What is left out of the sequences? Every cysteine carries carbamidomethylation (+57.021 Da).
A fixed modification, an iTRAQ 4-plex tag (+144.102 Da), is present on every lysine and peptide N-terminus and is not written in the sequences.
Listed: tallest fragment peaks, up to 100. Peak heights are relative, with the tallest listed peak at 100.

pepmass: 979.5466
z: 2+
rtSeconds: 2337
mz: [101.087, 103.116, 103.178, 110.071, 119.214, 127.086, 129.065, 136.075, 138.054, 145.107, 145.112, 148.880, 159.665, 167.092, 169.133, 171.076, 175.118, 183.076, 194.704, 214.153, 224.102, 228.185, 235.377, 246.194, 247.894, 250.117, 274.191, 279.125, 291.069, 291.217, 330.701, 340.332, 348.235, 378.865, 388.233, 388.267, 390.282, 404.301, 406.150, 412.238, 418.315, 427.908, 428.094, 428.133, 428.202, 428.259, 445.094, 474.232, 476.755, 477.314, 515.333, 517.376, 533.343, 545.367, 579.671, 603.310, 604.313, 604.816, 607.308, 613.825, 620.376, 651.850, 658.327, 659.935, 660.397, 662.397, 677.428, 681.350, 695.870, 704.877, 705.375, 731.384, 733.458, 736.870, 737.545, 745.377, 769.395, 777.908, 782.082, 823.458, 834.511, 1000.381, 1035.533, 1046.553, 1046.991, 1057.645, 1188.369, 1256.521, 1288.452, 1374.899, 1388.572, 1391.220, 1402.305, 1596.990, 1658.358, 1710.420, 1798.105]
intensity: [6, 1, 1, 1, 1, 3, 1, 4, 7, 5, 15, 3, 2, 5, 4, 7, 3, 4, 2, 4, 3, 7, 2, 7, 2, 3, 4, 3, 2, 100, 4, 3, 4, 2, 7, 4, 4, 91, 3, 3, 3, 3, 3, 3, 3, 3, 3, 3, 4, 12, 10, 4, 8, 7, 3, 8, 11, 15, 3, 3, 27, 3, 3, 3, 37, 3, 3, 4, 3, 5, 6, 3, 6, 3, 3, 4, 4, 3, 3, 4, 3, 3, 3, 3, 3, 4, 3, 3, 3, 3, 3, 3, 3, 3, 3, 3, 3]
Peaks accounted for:
m/z 291.217: y(1)+
m/z 404.301: y(2)+
m/z 533.343: y(3)+
m/z 620.376: y(4)+
m/z 733.458: y(5)+
m/z 834.511: y(6)+
m/z 545.367: b(2)+
m/z 660.397: b(3)+
m/z 823.458: b(4)+
m/z 777.908: b(11)++
m/z 274.191: y(1)-NH3+
m/z 515.333: y(3)-H2O+
m/z 1035.533: b(6)-H2O+
m/z 604.313: b(8)-H2O++
m/z 604.816: b(8)-NH3++
m/z 704.877: b(10)-NH3++
m/z 769.395: b(11)-NH3++
m/z 517.376: a(2)+
m/z 388.233: internal-KD
m/z 136.075: imm Y
m/z 705.375: b(10)-NH3++ M+1
Candidate: QKDYETATLSEIK
Confidence: confident
Next best: none
Modifications: only the fixed ones
Formula: C78[13C]9H144N19[15N]3O28
Mass error: +2.7 ppm
Share of listed intensity explained: 57%
Backbone bonds with an ion: 9 of 12
Species: Homo sapiens

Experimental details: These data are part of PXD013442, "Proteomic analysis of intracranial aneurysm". The material is from Homo sapiens. Sample conditions: material: brain vessel tissue; groups in itraq mix: control and three intracranial aneurysm subgroups (pooled). Protein cleavage by trypsin. For these measurements the instrument was LTQ Orbitrap and fragmentation was done by HCD.